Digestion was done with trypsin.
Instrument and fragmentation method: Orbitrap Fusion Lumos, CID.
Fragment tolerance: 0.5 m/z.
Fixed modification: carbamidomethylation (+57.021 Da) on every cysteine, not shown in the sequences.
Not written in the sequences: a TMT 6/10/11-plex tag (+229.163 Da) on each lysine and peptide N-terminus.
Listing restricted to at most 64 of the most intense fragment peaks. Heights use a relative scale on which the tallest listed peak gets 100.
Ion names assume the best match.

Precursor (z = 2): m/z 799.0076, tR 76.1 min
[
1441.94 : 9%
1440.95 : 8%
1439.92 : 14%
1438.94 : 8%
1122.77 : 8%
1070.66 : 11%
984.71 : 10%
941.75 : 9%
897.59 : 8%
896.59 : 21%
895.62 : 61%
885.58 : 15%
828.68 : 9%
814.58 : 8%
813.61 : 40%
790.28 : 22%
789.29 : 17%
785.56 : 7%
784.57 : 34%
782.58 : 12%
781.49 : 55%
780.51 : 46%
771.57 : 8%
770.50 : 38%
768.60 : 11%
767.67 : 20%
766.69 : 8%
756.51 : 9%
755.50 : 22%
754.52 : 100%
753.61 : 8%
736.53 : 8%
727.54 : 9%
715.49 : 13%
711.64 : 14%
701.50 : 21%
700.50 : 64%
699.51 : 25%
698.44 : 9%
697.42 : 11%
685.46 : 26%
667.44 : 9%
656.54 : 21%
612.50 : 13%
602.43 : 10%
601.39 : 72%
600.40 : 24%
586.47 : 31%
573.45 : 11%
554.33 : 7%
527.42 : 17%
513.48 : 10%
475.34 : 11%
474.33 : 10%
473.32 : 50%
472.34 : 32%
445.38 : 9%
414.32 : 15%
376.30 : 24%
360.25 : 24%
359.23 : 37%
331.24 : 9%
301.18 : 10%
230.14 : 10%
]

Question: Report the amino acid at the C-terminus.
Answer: K (lysine).

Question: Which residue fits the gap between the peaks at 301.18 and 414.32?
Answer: The difference is 113.14, which corresponds to leucine or isoleucine (L/I), residue mass 113.08.

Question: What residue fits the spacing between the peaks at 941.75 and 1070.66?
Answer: gap=128.91; residue=glutamate (E); residue mass=129.04

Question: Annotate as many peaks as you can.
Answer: 376.30 y1 | 475.34 y2 | 813.61 y5 | 941.75 y6 | 1070.66 y7 | 301.18 b1 | 414.32 b2 | 527.42 b3 | 656.54 b4 | 784.57 b5 | 1122.77 b8 | 586.47 y3-17 | 699.51 y4-17 | 766.69 b5-18 | 790.28 parent-18(2+) | 785.56 b5+i | 814.58 y5+i

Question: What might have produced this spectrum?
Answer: ALLEQPLQVK (prob. 0.99)

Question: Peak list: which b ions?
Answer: b1, b2, b3, b4, b5 and b8.

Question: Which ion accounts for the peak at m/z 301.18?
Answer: Peak at m/z 301.18, assigned b1: the first residue (A), charge 1+.

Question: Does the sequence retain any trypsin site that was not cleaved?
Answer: There are none.